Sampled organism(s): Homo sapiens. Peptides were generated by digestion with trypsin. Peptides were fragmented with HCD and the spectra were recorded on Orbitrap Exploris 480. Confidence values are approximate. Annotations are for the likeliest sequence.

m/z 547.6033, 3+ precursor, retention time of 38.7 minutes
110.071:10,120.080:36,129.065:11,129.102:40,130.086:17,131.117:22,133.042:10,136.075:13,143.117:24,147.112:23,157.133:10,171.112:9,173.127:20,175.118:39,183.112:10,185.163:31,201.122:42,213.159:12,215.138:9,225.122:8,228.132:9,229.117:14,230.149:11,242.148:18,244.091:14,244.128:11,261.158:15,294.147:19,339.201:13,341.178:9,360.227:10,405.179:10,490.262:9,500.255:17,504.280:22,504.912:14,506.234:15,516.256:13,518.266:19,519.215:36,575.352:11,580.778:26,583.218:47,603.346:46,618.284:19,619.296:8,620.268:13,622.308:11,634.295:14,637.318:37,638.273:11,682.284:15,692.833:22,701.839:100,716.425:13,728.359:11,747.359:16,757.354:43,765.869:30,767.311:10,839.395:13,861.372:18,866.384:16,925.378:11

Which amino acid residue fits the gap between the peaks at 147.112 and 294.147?
Difference 147.035, in line with methionine (M) with oxidation (residue mass 147.035).

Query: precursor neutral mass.
1639.788 Da, calculated as (m/z − 1.00728) × 3.

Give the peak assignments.
y1 147.112, y2 294.147, y4 583.218, y5 682.284, y7 925.378, b2 244.128, b4 504.280, b5 603.346, b6 716.425, y1-18 129.102, y1-17 130.086, y2-64 230.149, y3-18 405.179, y7-64 861.372, y10-17^2 634.295, b3-18 339.201, a5 575.352, int(LFV) 360.227, Imm-F 120.080, Imm-C(cam) 133.042

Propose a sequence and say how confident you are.
  DKLFVINEVC(cam)EM(ox)K, 99%

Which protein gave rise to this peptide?
Ribosome biogenesis protein BRX1 homolog (BRIX1, Q8TDN6), residues 98 to 110.

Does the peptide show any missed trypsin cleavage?
The missed-cleavage count is 1, with no cut after K2.